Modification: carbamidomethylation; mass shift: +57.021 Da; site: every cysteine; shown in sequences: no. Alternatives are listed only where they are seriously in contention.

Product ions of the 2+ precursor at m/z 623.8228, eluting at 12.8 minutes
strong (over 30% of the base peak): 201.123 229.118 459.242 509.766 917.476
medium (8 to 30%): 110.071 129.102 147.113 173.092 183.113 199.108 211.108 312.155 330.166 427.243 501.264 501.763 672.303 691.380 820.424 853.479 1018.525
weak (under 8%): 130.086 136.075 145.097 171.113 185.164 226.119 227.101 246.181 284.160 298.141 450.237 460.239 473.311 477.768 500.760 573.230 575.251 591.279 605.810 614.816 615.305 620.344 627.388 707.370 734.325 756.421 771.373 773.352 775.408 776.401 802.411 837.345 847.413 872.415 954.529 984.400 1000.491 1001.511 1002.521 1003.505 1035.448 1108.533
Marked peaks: 129.102 -> y1-H2O | 130.086 -> y1-NH3 | 147.113 -> y1 | 171.113 -> TP-CO internal | 199.108 -> TP internal | 201.123 -> a2 | 211.108 -> b2-H2O | 227.101 -> PE internal | 229.118 -> b2 | 246.181 -> y2 | 298.141 -> PEA internal | 312.155 -> b3-H2O | 330.166 -> b3 | 427.243 -> y8-CH4SO++ | 450.237 -> y8-H2O++ | 459.242 -> y8++ | 473.311 -> y4 | 477.768 -> y9-CH4SO++ | 500.760 -> y9-H2O++ | 509.766 -> y9++ | 573.230 -> PEAM(ox)Q internal | 614.816 -> p-H2O++ | 615.305 -> p-NH3++ | 620.344 -> y5 | 672.303 -> PEAM(ox)QV internal | 691.380 -> y6 | 756.421 -> y7-CH4SO | 802.411 -> y7-H2O | 820.424 -> y7 | 853.479 -> y8-CH4SO | 917.476 -> y8 | 954.529 -> y9-CH4SO | 1018.525 -> y9
Best match: EVTPEAM(ox)QVVK
Probability correct: 99%
Other contenders: none found
PTMs: oxidation on M7
Share of listed intensity explained: 78%
Backbone bonds with an ion: 8 of 10
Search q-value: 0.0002

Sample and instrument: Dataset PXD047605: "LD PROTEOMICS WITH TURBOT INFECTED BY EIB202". organism=Scophthalmus maximus. Conditions of this sample: material: liver lipid droplets; time: 48 hours post-injection; treatment: PBS injection (control). The proteins underwent trypsin digestion. The instrument in this experiment was Q Exactive HF; ions were fragmented by HCD.